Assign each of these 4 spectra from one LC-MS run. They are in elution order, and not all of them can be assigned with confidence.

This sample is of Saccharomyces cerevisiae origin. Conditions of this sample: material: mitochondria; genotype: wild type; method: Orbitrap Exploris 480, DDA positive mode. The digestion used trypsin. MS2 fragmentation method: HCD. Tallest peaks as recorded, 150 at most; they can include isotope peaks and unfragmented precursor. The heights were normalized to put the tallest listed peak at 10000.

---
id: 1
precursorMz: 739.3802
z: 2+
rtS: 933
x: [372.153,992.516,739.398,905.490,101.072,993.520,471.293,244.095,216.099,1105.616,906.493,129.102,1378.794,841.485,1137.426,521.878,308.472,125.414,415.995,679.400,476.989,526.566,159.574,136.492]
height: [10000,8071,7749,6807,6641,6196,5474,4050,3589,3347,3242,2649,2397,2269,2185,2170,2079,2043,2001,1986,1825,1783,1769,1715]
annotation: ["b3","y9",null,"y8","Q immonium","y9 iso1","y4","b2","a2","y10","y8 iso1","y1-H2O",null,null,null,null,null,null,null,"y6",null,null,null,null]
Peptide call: NEQISPEAHPNLK at M+1, probability 99%
Modifications: none
From protein: Glycerol kinase (GUT1, P32190)
Residues: 653-665
Residues the ladder does not order: N1-E2, P6-E7, A8-H9, P10-K13

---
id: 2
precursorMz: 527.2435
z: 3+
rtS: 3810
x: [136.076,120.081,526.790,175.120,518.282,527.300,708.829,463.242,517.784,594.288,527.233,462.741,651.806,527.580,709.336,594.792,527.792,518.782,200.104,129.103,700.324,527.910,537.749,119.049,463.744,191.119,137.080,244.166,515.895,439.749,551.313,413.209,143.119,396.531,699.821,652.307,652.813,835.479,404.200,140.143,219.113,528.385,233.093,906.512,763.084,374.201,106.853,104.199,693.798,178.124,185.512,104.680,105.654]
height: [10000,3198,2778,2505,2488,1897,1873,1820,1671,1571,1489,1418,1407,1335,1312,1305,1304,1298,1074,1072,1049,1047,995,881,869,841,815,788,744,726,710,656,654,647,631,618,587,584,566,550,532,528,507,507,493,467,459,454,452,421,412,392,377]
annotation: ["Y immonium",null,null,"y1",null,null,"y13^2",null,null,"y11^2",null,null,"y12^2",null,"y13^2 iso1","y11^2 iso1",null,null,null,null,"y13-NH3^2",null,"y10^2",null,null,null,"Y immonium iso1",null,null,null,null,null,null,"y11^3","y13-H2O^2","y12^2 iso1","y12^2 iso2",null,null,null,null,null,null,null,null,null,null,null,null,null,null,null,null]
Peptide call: YNDLGALAYLGSER and a calcium ion in place of two protons (+37.947 Da), position not fixed by the fragments, probability 35%; else anything else, probability 65%

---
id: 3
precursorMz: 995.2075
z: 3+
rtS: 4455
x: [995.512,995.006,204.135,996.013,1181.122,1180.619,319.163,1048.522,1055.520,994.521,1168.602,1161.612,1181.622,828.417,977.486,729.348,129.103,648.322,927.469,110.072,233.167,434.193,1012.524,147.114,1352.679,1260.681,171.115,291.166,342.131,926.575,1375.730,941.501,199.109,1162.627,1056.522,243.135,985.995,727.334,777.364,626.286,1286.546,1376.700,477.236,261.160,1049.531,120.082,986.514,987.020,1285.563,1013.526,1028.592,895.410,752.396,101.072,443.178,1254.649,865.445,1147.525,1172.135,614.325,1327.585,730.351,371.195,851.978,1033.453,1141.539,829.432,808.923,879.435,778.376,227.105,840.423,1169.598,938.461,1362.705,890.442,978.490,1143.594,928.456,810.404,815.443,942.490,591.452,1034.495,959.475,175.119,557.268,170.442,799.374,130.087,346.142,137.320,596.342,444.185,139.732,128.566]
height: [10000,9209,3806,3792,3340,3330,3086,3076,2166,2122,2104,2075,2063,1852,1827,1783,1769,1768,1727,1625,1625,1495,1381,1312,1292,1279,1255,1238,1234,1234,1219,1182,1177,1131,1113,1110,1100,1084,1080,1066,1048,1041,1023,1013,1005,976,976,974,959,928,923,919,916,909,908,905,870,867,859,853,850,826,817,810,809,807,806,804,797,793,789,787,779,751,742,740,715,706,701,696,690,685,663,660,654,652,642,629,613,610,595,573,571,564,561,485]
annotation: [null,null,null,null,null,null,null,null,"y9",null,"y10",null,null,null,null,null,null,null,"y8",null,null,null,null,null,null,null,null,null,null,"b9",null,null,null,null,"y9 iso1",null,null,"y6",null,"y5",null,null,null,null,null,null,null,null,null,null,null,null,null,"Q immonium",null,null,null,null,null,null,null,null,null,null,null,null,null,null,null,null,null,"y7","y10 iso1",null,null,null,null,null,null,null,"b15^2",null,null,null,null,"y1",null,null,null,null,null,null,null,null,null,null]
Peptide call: LKKPTSASLPSLEYNALLQSLTSSYNR at M+2, probability 85%; else anything else, probability 15%
Modifications: none
From protein: Sigma-like sequence protein 1, mitochondrial (SLS1, P42900)
Residues: 97-123
Residues the ladder does not order: L1-L9, P10-N15, A16-L17, S23-N26

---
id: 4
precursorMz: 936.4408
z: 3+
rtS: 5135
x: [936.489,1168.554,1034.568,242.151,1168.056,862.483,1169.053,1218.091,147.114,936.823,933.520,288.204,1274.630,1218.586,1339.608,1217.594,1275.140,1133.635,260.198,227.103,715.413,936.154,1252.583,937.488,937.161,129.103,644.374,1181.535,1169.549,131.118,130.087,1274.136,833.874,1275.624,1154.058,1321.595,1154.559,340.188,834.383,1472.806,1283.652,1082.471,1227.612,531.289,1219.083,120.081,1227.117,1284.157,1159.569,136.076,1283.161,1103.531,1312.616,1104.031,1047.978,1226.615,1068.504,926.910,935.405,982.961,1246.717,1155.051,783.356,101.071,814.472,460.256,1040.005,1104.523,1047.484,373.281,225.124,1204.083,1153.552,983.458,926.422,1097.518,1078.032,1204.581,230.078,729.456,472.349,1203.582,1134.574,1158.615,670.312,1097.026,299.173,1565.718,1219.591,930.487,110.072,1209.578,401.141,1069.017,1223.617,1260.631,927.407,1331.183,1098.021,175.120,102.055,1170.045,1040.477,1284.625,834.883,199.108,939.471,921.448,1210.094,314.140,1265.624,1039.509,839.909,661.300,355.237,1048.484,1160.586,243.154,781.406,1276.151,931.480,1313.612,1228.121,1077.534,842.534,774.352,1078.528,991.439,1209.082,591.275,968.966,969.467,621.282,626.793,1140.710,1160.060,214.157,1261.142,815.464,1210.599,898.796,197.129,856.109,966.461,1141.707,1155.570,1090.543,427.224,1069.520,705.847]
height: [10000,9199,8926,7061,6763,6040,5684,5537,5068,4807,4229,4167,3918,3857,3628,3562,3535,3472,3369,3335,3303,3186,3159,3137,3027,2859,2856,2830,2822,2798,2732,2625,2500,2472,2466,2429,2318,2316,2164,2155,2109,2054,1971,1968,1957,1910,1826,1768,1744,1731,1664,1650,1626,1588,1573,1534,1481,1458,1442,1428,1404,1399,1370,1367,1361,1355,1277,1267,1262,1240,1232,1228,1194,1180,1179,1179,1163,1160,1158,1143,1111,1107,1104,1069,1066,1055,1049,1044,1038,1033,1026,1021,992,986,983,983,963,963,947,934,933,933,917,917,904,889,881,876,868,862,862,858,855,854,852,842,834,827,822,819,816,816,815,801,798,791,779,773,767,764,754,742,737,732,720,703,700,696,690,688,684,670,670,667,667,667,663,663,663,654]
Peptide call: unassigned